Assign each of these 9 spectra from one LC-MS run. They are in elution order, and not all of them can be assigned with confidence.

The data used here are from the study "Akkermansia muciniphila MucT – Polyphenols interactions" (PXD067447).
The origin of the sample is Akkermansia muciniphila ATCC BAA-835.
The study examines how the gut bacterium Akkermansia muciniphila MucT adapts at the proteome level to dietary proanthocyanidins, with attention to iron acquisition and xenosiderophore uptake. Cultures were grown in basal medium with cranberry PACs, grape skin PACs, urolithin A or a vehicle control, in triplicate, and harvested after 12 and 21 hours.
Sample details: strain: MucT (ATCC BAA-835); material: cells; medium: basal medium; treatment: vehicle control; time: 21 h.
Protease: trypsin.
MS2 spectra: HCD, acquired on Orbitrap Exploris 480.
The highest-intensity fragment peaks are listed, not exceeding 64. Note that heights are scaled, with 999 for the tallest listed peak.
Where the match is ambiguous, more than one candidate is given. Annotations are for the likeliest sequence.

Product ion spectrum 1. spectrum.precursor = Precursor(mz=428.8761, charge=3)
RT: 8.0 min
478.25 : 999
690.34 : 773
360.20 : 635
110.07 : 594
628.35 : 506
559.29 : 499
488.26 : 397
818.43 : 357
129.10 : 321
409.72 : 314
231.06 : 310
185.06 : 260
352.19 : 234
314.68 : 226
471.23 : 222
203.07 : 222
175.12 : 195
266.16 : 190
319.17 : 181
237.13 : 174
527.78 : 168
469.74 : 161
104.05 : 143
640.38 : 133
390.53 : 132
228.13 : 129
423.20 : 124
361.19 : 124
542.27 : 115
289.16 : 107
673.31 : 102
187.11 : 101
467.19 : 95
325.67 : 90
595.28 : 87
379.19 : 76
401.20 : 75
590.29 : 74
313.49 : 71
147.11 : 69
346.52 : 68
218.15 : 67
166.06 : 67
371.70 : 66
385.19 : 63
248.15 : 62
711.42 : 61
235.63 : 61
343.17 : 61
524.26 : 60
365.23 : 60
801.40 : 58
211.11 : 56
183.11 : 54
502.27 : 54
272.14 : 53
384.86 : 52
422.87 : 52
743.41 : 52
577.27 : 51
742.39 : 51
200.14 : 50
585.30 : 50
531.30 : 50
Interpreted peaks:
175.12 → y1+
289.16 → y2+
360.20 → y3+
488.26 → y4+
559.29 → y5+
690.34 → y6+
818.43 → y7+
409.72 → y7++
478.25 → y8++
319.17 → y8+++
527.78 → y9++
352.19 → y9+++
585.30 → y10++
390.53 → y10+++
231.06 → b2+
467.19 → b4+
595.28 → b5+
272.14 → y2-NH3+
343.17 → y3-NH3+
471.23 → y4-NH3+
542.27 → y5-NH3+
673.31 → y6-NH3+
801.40 → y7-NH3+
469.74 → y8-NH3++
577.27 → b5-H2O+
203.07 → a2+
422.87 → p-H2O+++
423.20 → p-NH3+++
237.13 → internal-VH
266.16 → internal-HK
365.23 → internal-VHK
104.05 → imm M
110.07 → imm H
Interpretation: DDVHKMAQANR (firm, 99%)
Modifications: none; Elemental formula: C51H85N19O18S; Theoretical neutral mass: 1283.6041 Da; Source protein: Small ribosomal subunit protein uS7 (rpsG, B2UMU3); Protein positions: 140-150

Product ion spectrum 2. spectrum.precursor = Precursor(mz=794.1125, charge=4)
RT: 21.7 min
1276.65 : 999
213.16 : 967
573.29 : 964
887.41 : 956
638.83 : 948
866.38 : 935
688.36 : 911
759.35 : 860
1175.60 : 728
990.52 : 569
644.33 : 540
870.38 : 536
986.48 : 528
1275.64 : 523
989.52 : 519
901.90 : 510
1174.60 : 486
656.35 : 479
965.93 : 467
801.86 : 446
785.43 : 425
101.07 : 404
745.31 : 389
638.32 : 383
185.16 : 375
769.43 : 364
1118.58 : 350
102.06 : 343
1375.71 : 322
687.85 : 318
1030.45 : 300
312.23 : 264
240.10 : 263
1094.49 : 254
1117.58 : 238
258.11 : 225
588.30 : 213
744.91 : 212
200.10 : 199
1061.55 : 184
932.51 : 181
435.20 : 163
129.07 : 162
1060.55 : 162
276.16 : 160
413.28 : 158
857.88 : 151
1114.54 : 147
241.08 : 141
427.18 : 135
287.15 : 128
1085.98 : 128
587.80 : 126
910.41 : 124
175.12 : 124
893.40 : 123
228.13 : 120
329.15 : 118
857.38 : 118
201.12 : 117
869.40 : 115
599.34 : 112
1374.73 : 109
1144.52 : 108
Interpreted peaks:
276.16 → y2+
573.29 → y5+
287.15 → y5++
644.33 → y6+
759.35 → y7+
887.41 → y8+
986.48 → y9+
1114.54 → y10+
801.86 → b14++
866.38 → b15++
901.90 → b16++
965.93 → b17++
1030.45 → b18++
1094.49 → b19++
869.40 → y8-H2O+
870.38 → y8-NH3+
435.20 → y8-H2O++
857.38 → b15-H2O++
329.15 → internal-EAQ
427.18 → internal-PAEE
101.07 → imm Q
102.06 → imm E
857.88 → b15-H2O++ 13C
Interpretation: SDEEKEKNAEAEELEAQEQVQDAPAEEK (good, 90%)
Modifications: none; Elemental formula: C129H205N35O58; Theoretical neutral mass: 3172.4168 Da; Source protein: Protein GrpE (grpE, B2UL08); Protein positions: 2-29
Likely co-fragmented peptide: VLVTGGAGYIGSHTVR/2 at m/z 793.94, with y1+ 175.12, b2+ 213.16, b3+ 312.23, b4+ 413.28, y6+ 656.35, y7+ 769.43, y9+ 989.52, y10+ 1060.55, y11+ 1117.58, y12+ 1174.60, y13+ 1275.64

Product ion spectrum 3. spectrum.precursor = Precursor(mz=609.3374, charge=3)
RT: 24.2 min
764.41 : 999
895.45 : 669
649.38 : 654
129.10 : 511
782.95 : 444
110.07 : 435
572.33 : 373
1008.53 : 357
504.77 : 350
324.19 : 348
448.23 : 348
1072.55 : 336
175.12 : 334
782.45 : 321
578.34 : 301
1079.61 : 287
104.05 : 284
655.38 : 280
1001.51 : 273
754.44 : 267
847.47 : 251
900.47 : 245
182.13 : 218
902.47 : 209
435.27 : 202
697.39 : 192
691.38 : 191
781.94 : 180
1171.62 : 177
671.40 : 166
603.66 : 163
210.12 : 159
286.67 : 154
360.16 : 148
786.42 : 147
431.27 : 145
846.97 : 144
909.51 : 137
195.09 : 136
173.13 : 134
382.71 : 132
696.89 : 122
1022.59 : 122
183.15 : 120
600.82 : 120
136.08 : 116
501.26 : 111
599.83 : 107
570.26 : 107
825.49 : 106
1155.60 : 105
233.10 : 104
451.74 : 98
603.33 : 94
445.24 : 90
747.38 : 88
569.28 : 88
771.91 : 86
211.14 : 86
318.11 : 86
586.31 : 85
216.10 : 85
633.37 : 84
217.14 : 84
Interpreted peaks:
175.12 → y1+
435.27 → y3+
572.33 → y4+
286.67 → y4++
671.40 → y5+
786.42 → y6+
900.47 → y7+
1001.51 → y8+
501.26 → y8++
1072.55 → y9+
1171.62 → y10+
586.31 → y10++
691.38 → y12++
445.24 → b4+
655.38 → b6+
754.44 → b7+
825.49 → b8+
1155.60 → b11+
909.51 → b9-NH3+
603.33 → p-H2O+++
603.66 → p-NH3+++
110.07 → imm H
Interpretation: KTNTPIVATNDVHFLR (firm, 99%)
Modifications: none; Elemental formula: C81H132N24O24; Theoretical neutral mass: 1824.9846 Da; Source protein: DNA polymerase III subunit alpha (Amuc_0374, B2UNA1); Protein positions: 216-231

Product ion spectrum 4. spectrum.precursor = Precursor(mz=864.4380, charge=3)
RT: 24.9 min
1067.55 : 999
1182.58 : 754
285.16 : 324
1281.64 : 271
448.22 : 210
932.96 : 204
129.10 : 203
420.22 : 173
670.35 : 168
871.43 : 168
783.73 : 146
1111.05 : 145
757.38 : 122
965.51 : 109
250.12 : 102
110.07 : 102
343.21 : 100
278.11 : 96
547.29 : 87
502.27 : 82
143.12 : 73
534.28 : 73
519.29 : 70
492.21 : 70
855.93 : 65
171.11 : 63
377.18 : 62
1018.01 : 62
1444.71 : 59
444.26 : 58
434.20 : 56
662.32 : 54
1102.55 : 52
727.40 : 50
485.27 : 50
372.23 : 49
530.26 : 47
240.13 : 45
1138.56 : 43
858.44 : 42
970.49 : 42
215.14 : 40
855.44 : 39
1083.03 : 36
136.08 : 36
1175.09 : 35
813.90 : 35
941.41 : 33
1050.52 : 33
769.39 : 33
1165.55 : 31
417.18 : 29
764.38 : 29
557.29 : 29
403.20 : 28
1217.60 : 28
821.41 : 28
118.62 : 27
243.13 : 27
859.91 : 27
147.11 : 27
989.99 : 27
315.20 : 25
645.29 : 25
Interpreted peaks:
147.11 → y1+
315.20 → y3+
372.23 → y4+
769.39 → y7+
965.51 → y9+
1217.60 → y11+
932.96 → y16++
1018.01 → y18++
1111.05 → y20++
1175.09 → y21++
783.73 → y21+++
243.13 → b2+
557.29 → b5+
727.40 → b7+
813.90 → b14++
129.10 → y1-H2O+
215.14 → a2+
858.44 → p-H2O+++
110.07 → imm H
136.08 → imm Y
Interpretation: LEKGEGLPQYMKDHPVYYAGPAK (firm, 99%)
Modifications: none; Elemental formula: C119H179N29O34S; Theoretical neutral mass: 2590.2890 Da; Source protein: Fumarate hydratase class I (Amuc_2144, B2UPS4); Protein positions: 403-425
Likely co-fragmented peptide: GINYVDPVNSPETPAR/2 at m/z 864.93, with b2+ 171.11, b3+ 285.16, y3+ 343.21, y4+ 444.26, b4+ 448.22, b5+ 547.29, b6+ 662.32, y6+ 670.35, y7+ 757.38, y8+ 871.43, y9+ 970.49, y10+ 1067.55, y11+ 1182.58, y12+ 1281.64, y13+ 1444.71

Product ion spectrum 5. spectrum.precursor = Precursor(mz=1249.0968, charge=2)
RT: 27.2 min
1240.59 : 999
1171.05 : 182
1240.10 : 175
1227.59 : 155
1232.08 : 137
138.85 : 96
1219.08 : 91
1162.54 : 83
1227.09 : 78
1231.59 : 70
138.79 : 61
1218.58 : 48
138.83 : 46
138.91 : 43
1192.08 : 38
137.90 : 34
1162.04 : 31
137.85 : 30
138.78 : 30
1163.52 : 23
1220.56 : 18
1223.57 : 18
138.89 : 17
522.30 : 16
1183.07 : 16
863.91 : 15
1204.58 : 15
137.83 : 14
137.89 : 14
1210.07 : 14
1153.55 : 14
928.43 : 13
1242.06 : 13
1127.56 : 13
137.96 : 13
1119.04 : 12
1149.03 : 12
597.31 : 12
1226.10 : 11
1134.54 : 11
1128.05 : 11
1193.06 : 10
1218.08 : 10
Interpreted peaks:
522.30 → y4+
1134.54 → y19++
597.31 → b6+
1162.04 → b20++
1153.55 → b20-NH3++
1240.10 → p-H2O++
1240.59 → p-NH3++
1162.54 → b20++ 13C
Interpretation: QTPGGRPTNMNMNQYREFLSR (tentative, 60%)

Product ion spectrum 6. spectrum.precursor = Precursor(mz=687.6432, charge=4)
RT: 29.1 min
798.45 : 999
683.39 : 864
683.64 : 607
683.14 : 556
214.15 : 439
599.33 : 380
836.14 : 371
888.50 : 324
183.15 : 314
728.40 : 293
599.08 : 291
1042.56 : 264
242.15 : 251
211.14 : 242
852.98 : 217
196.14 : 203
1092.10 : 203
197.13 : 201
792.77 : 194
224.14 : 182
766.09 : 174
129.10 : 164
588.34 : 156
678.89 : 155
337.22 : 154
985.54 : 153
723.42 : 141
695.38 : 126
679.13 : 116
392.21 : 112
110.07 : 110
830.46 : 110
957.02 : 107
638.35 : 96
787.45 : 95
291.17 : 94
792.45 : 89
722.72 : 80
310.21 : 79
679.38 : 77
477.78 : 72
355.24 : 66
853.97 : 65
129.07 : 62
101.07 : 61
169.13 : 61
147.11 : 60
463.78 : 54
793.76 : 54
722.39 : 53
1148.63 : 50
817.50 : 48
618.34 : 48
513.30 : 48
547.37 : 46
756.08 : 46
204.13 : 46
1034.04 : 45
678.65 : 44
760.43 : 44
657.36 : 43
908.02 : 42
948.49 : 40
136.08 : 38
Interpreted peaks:
147.11 → y1+
204.13 → y2+
291.17 → y3+
392.21 → y4+
588.34 → y6+
723.42 → y13++
787.45 → y14++
852.98 → y15++
888.50 → y16++
957.02 → y17++
638.35 → y17+++
985.54 → y18++
657.36 → y18+++
1042.56 → y19++
695.38 → y19+++
1092.10 → y20++
728.40 → y20+++
1148.63 → y21++
766.09 → y21+++
798.45 → y22+++
599.08 → y22++++
836.14 → y23+++
242.15 → b2+
355.24 → b3+
129.10 → y1-H2O+
1034.04 → y19-NH3++
224.14 → b2-H2O+
337.22 → b3-H2O+
547.37 → b5-H2O+
817.50 → b8-H2O+
477.78 → b9-H2O++
513.30 → b10-H2O++
101.07 → a1+
214.15 → a2+
683.14 → p-H2O++++
683.39 → p-NH3++++
169.13 → internal-PV-CO
183.15 → internal-LP-CO
197.13 → internal-PV
211.14 → internal-LP
310.21 → internal-PIV
618.34 → internal-PIVNGH
110.07 → imm H
136.08 → imm Y
599.33 → y22++++ 13C
683.64 → p-NH3++++ 13C
Interpretation: QILPIVNGHAMQPLRLYSKPVTSGK (firm, 99%)
Modifications: none; Elemental formula: C124H207N35O33S; Theoretical neutral mass: 2746.5316 Da; Source protein: Uncharacterized protein (Amuc_0464, B2UNJ0); Protein positions: 113-137

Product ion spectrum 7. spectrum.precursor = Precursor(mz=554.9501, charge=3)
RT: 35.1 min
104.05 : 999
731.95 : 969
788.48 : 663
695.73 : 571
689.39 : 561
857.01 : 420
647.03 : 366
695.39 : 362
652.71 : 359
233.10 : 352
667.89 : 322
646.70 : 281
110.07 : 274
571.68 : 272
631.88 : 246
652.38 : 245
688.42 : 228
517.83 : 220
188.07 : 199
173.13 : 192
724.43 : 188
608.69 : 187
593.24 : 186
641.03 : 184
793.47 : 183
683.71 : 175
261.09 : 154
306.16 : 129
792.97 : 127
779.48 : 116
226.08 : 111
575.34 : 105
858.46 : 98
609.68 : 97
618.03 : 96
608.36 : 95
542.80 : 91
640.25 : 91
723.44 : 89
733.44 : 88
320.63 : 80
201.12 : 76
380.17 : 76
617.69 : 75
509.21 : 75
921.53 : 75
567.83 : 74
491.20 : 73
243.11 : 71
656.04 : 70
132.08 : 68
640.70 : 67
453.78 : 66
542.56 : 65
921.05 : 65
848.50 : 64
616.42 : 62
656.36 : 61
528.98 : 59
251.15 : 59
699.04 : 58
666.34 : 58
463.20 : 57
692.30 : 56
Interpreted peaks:
306.16 → y2+
593.24 → y5+
692.30 → y6+
666.34 → y11++
201.12 → b2+
858.46 → b7+
173.13 → a2+
104.05 → imm M
Interpretation: SLMQRLELVGDDMR (good, 90%)
Modifications: none; Elemental formula: C68H119N21O23S2; Theoretical neutral mass: 1661.8229 Da; Source protein: Anthranilate synthase (Amuc_1531, B2ULG5); Protein positions: 91-104

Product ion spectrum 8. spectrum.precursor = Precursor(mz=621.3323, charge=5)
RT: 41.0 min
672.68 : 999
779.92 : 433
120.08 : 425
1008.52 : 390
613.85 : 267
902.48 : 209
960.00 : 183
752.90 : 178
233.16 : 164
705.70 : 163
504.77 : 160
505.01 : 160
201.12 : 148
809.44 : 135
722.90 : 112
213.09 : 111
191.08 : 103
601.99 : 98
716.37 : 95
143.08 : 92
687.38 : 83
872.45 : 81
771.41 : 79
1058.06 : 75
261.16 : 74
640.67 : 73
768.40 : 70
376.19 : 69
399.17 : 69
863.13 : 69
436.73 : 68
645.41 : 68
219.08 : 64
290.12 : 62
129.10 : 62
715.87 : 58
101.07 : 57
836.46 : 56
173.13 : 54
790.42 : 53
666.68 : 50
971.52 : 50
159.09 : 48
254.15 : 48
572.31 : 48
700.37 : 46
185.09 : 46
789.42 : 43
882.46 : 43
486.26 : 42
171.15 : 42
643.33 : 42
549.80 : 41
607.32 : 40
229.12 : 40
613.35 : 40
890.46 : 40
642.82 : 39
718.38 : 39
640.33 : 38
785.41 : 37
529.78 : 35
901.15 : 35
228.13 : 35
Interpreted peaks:
613.85 → y10++
687.38 → y11++
722.90 → y12++
779.92 → y13++
836.46 → y14++
219.08 → b2+
290.12 → b3+
642.82 → b12++
129.10 → y1-H2O+
771.41 → y13-NH3++
191.08 → a2+
120.08 → imm F
Interpretation: SMALNPDRATLNFLNAFPEEIRLRGEK (good, 90%)
Modifications: none; Elemental formula: C136H220N40O41S; Theoretical neutral mass: 3101.6080 Da; Source protein: Non-specific serine/threonine protein kinase (Amuc_1769, B2UMN1); Protein positions: 2-28

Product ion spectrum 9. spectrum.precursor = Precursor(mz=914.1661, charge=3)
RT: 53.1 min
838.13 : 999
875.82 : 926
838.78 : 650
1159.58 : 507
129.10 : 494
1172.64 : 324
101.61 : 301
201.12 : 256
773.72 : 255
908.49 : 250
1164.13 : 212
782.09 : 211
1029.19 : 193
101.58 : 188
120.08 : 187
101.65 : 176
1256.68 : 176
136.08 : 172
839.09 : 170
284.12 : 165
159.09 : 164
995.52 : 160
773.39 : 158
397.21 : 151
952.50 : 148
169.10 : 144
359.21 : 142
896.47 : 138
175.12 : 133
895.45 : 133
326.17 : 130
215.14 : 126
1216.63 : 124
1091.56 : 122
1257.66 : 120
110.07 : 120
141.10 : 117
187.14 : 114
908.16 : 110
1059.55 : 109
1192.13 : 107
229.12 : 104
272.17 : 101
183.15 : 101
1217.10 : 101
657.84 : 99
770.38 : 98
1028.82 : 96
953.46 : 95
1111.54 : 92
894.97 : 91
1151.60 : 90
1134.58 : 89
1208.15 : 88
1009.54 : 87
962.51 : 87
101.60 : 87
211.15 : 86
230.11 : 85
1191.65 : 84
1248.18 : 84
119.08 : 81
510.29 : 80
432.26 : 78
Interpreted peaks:
175.12 → y1+
272.17 → y2+
359.21 → y3+
1172.64 → y21++
1208.15 → y22++
1256.68 → y23++
875.82 → y24+++
229.12 → b2+
326.17 → b3+
397.21 → b4+
1191.65 → b22++
1164.13 → y21-NH3++
1248.18 → y23-NH3++
201.12 → a2+
908.16 → p-H2O+++
908.49 → p-NH3+++
120.08 → imm F
Interpretation: DLPAPIVISEAIRLSERFSSAESPR (good, 90%)
Modifications: none; Elemental formula: C120H198N34O39; Theoretical neutral mass: 2739.4555 Da; Source protein: Transcription antitermination protein NusB (nusB, B2UNF0); Protein positions: 254-278